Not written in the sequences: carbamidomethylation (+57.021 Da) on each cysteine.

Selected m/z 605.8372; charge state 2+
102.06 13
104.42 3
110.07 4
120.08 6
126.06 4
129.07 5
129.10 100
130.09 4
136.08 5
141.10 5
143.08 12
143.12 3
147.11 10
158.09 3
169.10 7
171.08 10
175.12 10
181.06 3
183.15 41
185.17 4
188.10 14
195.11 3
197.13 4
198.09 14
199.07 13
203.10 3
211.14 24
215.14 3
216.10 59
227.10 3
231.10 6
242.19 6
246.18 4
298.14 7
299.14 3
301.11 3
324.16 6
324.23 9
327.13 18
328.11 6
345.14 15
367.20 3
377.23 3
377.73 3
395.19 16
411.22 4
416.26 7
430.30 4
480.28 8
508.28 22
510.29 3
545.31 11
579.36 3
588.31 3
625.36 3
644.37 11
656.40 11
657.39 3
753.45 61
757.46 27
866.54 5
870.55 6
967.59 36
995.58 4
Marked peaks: {"y1 +K": 147.11, "y2 +V": 246.18, "y4 +AI": 430.30, "y6 +PE": 656.40, "y7 +P": 753.45, "y7++": 377.23, "y8 +L": 866.54, "y9 +E": 995.58, "b2 +NT": 216.10, "b3 +E": 345.14, "y1-H2O": 129.10, "y1-NH3": 130.09, "b2-H2O": 198.09, "b2-NH3": 199.07, "b3-H2O": 327.13, "b3-NH3": 328.11, "a2": 188.10, "int(PEA)": 298.14, "int(PPE)": 324.16, "int(PPEA)": 395.19, "int(PEAI)": 411.22, "int(PPEAI)": 508.28, "int(PEAIV)": 510.29, "imm(E)": 102.06}
Top candidate: NTELPPEAIVK
Confidence: 99%
PTMs: none
Molecular formula: C54H91N13O18
Matched intensity: 57%
Bond coverage: 7 of 10
Taxon: Bordetella bronchiseptica
Residues the ladder does not order: N1-T2, P6-E7, A8-I9
Looks chimeric with: LKPILVEAVAR/2 at m/z 604.89, with y1 175.12, b2 242.19, y4 416.26, y5 545.31, y6 644.37, y7 757.46, y8 870.55, y9 967.59

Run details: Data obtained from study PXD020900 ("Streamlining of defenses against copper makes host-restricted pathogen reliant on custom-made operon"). Sampled organism(s): Bordetella bronchiseptica. Recorded for this sample: material: cells; medium: Stainer-Scholte medium. Proteins were cut into peptides with trypsin. Acquisition instrument: Q Exactive.